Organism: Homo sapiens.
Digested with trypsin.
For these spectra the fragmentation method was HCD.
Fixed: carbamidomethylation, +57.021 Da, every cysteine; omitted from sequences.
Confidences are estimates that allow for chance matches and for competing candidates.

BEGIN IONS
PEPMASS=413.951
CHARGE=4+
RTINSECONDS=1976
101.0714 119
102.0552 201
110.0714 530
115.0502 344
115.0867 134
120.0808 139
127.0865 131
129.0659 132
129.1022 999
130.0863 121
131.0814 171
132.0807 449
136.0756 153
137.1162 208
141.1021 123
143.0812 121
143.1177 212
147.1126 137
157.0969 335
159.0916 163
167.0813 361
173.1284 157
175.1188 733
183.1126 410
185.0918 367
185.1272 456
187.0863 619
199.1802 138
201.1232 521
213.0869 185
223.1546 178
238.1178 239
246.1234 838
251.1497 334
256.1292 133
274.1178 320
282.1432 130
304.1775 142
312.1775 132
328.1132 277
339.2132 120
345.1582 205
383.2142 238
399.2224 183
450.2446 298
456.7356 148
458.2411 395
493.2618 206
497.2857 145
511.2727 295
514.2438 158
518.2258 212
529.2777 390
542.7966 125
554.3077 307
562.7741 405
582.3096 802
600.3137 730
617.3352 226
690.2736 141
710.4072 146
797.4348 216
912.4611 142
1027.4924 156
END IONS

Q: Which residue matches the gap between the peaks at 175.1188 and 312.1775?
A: The gap is 137.0587, which matches histidine (H), residue mass 137.0589.

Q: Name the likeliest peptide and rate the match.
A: SWPSAPDDSKAQAHR (confidence 99%)

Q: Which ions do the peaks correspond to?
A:
* 101.0714 = Q immonium
* 110.0714 = H immonium
* 159.0916 = W immonium
* 175.1188 = y1+
* 238.1178 = internal PSA-H2O
* 246.1234 = a2+
* 256.1292 = internal PSA
* 274.1178 = b2+
* 312.1775 = y2+
* 328.1132 = internal PDD
* 383.2142 = y3+
* 399.2224 = y7++
* 456.7356 = y8++
* 493.2618 = y4-H2O+
* 511.2727 = y4+
* 514.2438 = y9++
* 562.7741 = y10++
* 582.3096 = y5+
* 710.4072 = y6+
* 797.4348 = y7+
* 912.4611 = y8+
* 1027.4924 = y9+

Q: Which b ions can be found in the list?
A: b2.

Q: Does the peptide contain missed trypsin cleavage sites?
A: 1, on the C-terminal side of K10.

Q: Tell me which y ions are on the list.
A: y1, y2, y3, y4, y5, y6, y7, y8, y9 and y10.